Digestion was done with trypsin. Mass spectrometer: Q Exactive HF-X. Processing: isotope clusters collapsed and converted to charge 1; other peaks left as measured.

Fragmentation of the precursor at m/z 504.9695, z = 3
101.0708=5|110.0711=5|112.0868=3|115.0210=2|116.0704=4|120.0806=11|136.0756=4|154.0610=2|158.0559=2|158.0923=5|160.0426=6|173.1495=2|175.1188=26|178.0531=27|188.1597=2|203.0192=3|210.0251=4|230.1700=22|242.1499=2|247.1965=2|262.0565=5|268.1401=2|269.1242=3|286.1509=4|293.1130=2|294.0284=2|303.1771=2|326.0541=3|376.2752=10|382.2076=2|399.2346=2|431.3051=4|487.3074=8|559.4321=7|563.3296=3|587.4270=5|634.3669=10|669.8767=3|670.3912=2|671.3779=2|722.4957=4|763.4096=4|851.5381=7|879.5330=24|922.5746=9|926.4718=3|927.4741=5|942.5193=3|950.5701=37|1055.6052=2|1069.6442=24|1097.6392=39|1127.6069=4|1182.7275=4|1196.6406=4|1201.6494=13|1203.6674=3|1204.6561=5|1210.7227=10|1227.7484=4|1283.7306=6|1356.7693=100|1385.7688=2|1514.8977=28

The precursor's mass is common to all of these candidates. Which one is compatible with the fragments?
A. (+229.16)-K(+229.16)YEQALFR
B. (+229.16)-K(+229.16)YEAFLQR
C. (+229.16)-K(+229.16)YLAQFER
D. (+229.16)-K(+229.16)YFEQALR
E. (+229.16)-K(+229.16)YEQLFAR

(+229.16)-K(+229.16)YEAFLQR, option B. b and y ions matched: 7 for A, 12 for B, 5 for C, 6 for D and 7 for E.

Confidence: 0.99
Identified fragments: immonium Q (101.0708), immonium R-NH3 (112.0868), immonium F (120.0806), immonium Y (136.0756), y1-NH3+ (158.0923), y1+ (175.1188), tag ion (230.1700), y2-NH3+ (286.1509), y2+ (303.1771), y6++ (382.2076), y3-NH3+ (399.2346), a1+ (559.4321), y4+ (563.3296), b1+ (587.4270), y5+ (634.3669), a2+ (722.4957), y6+ (763.4096), a3+ (851.5381), b3+ (879.5330), a4+ (922.5746), y7+ (926.4718), b4+ (950.5701), a5+ (1069.6442), b5+ (1097.6392), a6+ (1182.7275), b6+ (1210.7227)